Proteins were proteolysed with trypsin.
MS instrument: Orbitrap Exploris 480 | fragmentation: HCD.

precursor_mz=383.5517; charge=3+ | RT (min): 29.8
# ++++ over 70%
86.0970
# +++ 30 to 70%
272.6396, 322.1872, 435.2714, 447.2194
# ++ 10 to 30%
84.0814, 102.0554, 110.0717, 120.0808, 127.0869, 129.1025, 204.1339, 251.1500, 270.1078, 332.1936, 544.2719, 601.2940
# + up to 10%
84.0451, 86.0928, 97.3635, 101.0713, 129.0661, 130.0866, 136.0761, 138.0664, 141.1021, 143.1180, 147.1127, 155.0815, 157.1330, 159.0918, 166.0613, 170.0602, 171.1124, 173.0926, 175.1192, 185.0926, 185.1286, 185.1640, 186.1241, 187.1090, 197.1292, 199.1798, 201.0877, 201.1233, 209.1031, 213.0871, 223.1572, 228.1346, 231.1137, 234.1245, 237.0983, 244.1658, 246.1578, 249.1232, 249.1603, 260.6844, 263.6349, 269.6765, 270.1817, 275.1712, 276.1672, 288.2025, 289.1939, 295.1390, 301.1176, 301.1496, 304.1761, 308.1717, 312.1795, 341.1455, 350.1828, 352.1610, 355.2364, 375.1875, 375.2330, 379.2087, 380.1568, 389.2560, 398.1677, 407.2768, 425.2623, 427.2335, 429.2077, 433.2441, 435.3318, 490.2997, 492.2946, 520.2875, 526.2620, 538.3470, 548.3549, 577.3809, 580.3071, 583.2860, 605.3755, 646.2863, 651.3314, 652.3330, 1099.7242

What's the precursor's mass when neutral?
Mass (neutral) 1147.633 Da, computed as (m/z − 1.00728) × 3.

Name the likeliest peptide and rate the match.
IHALIGPN(+0.98)GAGK - 0.90; alternatively LHALLGPN(+0.98)GAGK - 0.10
I/L variants: identical fragment masses.

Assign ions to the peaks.
86.0970 -> imm L/I; 322.1872 -> b3+; 272.6396 -> y6++; 447.2194 -> y5+; 435.2714 -> b4+; 332.1936 -> y4+; 251.1500 -> b2+; 127.0869 -> internal GP-CO; 204.1339 -> y2+; 544.2719 -> y6+; 129.1025 -> y1-H2O+; 84.0814 -> imm K-NH3; 270.1078 -> internal GPN(+0.98); 601.2940 -> y7+; 110.0717 -> imm H; 605.3755 -> b6+; 147.1127 -> y1+; 301.1496 -> y7++; 407.2768 -> a4+; 213.0871 -> internal PN(+0.98); 155.0815 -> internal GP; 209.1031 -> internal HA; 130.0866 -> y1-NH3+; 186.1241 -> y2-H2O+; 275.1712 -> y3+; 304.1761 -> b3-H2O+; 157.1330 -> internal AL-CO; 577.3809 -> a6+; 548.3549 -> b5+; 341.1455 -> internal PN(+0.98)GA; 185.0926 -> internal PN(+0.98)-CO; 143.1180 -> internal IG-CO; 185.1286 -> internal AL; 223.1572 -> a2+; 129.0661 -> internal GA; 398.1677 -> internal PN(+0.98)GAG; 171.1124 -> internal IG; 101.0713 -> internal GA-CO; 355.2364 -> internal ALIG; 187.1090 -> y2-NH3+